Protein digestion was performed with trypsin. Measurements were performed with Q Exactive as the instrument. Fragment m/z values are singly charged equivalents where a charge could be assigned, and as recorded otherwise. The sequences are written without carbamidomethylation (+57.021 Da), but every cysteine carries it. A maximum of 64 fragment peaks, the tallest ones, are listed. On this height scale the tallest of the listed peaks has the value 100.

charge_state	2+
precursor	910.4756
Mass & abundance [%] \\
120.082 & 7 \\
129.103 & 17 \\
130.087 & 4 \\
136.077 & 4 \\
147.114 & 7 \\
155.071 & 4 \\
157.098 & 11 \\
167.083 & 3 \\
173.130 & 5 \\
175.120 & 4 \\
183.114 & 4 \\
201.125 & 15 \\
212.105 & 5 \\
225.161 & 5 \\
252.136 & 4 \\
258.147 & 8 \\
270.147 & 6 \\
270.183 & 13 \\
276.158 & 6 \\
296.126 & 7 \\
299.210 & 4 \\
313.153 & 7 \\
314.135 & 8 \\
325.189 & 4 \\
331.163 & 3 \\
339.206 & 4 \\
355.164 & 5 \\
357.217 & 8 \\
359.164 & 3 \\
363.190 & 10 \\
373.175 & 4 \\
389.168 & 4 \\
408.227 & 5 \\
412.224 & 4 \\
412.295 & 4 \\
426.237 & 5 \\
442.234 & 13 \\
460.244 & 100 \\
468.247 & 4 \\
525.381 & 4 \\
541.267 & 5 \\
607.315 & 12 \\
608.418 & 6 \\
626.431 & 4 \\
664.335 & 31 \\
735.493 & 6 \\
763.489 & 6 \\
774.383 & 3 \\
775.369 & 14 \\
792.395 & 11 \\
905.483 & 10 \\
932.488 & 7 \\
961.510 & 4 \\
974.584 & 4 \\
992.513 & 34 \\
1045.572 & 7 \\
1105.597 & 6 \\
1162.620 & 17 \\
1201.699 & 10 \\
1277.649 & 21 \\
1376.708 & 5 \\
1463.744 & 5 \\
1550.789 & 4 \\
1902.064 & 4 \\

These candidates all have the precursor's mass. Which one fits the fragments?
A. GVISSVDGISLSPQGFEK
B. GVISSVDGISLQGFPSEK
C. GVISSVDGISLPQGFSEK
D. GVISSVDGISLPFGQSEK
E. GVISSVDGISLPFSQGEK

It's B: GVISSVDGISLQGFPSEK. The number of matched b and y ions is 14 for A, 18 for B, 15 for C, 15 for D and 14 for E.

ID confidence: confident, 99%
Assigned peaks: 120.082 imm. F, 129.103 a2, 130.087 y1-NH3, 147.114 y1, 157.098 b2, 173.130 int. IS-CO, 183.114 int. IS-H2O, 201.125 int. IS, 258.147 y2-H2O, 270.183 b3, 276.158 y2, 296.126 int. PSE-H2O, 314.135 int. PSE, 339.206 b4-H2O, 357.217 b4, 363.190 y3, 373.175 int. DGIS, 389.168 int. SSVD, 426.237 b5-H2O, 442.234 y4-H2O, 460.244 y4, 607.315 y5, 664.335 y6, 774.383 y7-H2O, 775.369 y7-NH3, 792.395 y7, 905.483 y8, 992.513 y9, 1105.597 y10, 1162.620 y11, 1277.649 y12, 1376.708 y13, 1463.744 y14, 1550.789 y15